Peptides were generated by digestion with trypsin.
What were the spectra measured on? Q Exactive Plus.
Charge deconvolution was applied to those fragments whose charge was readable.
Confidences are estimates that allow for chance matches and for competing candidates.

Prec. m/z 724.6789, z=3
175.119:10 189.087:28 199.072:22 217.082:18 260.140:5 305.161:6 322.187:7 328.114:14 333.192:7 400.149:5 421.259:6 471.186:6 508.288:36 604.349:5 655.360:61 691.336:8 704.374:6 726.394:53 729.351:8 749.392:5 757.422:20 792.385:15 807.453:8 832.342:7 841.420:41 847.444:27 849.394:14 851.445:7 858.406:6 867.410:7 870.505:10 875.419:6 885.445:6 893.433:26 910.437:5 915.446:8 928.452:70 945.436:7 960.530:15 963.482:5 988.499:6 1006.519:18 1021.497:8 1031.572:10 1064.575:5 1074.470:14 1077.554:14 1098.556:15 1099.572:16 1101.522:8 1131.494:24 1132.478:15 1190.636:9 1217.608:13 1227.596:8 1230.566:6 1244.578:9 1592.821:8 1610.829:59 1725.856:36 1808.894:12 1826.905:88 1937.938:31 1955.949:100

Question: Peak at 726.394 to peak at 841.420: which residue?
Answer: The gap amounts to 115.026; the matching residue is aspartate (D) at residue mass 115.027.

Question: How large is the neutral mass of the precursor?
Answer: Subtract 1.00728 from the m/z and multiply the result by 3: 2171.015 Da.

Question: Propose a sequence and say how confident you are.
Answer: DTETDNRLEGLSDAFSVFR
Reliability: 99%

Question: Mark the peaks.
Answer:
y17: 1955.95
y16: 1826.91
y8: 928.45
y5: 655.36
y14: 1610.83
y6: 726.39
y7: 841.42
y15: 1725.86
y4: 508.29
y17-H2O: 1937.94
a2: 189.09
b10: 1131.49
b2-H2O: 199.07
b2: 217.08
y10: 1098.56
b3-H2O: 328.11
b9: 1074.47
y16-H2O: 1808.89
y1: 175.12
b11: 1244.58
y11: 1227.60
y14-H2O: 1592.82
b7: 832.34
b8: 945.44
y2: 322.19
y3: 421.26
y2-NH3: 305.16
y8-H2O: 910.44

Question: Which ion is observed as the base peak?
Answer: The peak at m/z 1955.949 is y17: the last 17 residues (ETDNRLEGLSDAFSVFR), charge 1+.

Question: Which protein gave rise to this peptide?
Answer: Succinate dehydrogenase iron-sulfur subunit (sdhB, A0A7H8UKA4), residues 187 to 205.

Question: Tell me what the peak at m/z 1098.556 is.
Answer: The peak at m/z 1098.556 belongs to y10, i.e. the last 10 residues (GLSDAFSVFR), charge 1+.